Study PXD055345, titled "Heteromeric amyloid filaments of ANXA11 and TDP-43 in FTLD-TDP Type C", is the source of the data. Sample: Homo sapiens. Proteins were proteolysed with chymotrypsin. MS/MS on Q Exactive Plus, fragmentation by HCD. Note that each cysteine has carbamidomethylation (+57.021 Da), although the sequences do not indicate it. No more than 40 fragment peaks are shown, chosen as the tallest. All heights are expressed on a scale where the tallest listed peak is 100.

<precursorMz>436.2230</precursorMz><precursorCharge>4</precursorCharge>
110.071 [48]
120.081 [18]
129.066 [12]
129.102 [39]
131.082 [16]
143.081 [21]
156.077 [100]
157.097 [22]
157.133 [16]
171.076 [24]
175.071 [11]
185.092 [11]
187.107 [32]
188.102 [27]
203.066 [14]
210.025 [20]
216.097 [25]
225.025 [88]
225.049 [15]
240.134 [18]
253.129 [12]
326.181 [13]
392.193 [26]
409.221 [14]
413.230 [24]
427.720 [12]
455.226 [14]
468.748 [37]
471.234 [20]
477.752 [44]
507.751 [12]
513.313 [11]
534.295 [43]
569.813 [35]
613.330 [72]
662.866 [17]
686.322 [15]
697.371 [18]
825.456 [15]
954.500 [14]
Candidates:
1. NTSDVSAIEKNKEGLH	almost certain, 99%
Modifications: none
Calculated monoisotopic mass: 1740.8642 Da
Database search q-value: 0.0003
Organism: Homo sapiens
Precursor neutral mass: 1740.863 Da
Stretches of unproven order: N1-T2, S3-D4, K10-K12, G14-L15
Annotated peaks: 156.077 is y1+, 326.181 is y3+, 455.226 is y4+, 825.456 is y7+, 413.230 is y7++, 954.500 is y8+, 477.752 is y8++, 534.295 is y9++, 569.813 is y10++, 613.330 is y11++, 409.221 is y11+++, 662.866 is y12++, 216.097 is b2+, 468.748 is y8-H2O++, 188.102 is a2+, 175.071 is int. SD-CO, 187.107 is int. VS, 203.066 is int. SD, 110.071 is imm. H